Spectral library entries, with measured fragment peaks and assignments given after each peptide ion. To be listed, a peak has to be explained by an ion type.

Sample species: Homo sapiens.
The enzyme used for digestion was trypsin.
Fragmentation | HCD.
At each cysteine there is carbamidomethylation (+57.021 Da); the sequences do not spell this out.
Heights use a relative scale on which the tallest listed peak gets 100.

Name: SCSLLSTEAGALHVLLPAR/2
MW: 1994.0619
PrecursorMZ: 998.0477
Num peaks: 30
102.06 11 Imm-E
110.07 19 Imm-H
133.04 10 Imm-C(cam)
175.12 25 y1
201.12 14 internal SL
248.07 25 b2
317.09 37 b3-H2O
335.10 44 b3
343.21 100 y3
420.19 11 a4
430.18 50 b4-H2O
448.19 31 b4
456.30 38 y4
533.28 12 a5
543.27 11 b5-H2O
561.28 15 b5
569.38 39 y5
668.45 25 y6
717.91 11 y14^2
718.41 16 y14^2 13C
774.46 12 y15^2
805.51 37 y7
918.60 21 y8
1046.66 57 y10
1117.69 52 y11
1246.74 30 y12
1327.64 13 b13
1347.79 40 y13
1426.70 17 b14
1434.82 92 y14
Assignment confidence: 99%

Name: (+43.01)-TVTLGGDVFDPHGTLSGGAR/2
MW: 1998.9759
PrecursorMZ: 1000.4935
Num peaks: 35
226.12 11 b2-H2O
244.13 6 b2
327.17 31 b3-H2O
345.18 23 b3
360.20 4 y4
440.25 25 b4-H2O
447.23 6 y5
458.26 10 b4
476.75 5 y10^2
515.28 10 b5
560.31 5 y6
657.33 5 y13^2
661.36 3 y7
718.38 13 y8
743.35 5 y15^2
771.87 8 y16^2
786.40 5 b8
828.41 6 y17^2
855.44 3 y9
878.93 13 y18^2
904.44 3 b19-H2O^2
928.47 6 y19^2
934.48 3 y10-H2O
952.49 100 y10
991.49 6 parent-H2O^2
991.98 11 parent-NH3^2
1067.52 14 y11
1214.59 17 y12
1282.60 3 b12
1313.66 7 y13
1428.69 3 y14
1485.70 8 y15
1542.73 29 y16
1655.81 6 y17
1756.86 3 y18
Assignment confidence: 99%